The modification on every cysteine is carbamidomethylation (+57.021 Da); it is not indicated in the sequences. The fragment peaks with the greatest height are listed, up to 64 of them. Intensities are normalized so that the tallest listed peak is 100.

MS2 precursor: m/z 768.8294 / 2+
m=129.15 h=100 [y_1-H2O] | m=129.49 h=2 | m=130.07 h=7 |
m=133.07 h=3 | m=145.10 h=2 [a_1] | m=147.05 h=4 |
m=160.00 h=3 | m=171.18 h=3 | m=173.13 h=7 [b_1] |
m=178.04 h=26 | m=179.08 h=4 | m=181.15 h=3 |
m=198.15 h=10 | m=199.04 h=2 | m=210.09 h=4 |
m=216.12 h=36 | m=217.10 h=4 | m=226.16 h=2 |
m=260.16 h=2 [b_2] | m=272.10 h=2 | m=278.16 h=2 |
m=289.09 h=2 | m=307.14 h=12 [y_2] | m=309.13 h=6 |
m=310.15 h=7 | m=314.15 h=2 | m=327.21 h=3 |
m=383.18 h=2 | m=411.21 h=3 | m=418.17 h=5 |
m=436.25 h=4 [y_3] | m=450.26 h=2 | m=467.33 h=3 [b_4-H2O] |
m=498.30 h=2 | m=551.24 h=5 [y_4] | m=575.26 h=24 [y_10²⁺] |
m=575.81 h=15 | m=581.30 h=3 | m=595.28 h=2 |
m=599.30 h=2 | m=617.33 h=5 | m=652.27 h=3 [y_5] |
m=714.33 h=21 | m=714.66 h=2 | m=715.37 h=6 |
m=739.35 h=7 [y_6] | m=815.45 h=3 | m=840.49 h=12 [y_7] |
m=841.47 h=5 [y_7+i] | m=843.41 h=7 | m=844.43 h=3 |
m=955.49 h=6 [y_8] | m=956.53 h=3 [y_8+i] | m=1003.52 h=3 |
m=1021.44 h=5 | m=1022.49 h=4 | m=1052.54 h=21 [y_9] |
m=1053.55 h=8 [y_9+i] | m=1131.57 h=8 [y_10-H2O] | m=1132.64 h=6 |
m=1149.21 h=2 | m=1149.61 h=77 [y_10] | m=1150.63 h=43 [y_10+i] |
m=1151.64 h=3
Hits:
1. [+43.0058]-ESKPPDTSTDECK (0.60)
2. ESK[+43.0058]PPDTSTDECK (0.20)

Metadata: enzyme=trypsin. Note that fragmentation was by HCD. MS2 resolution: low (0.5 m/z tolerance).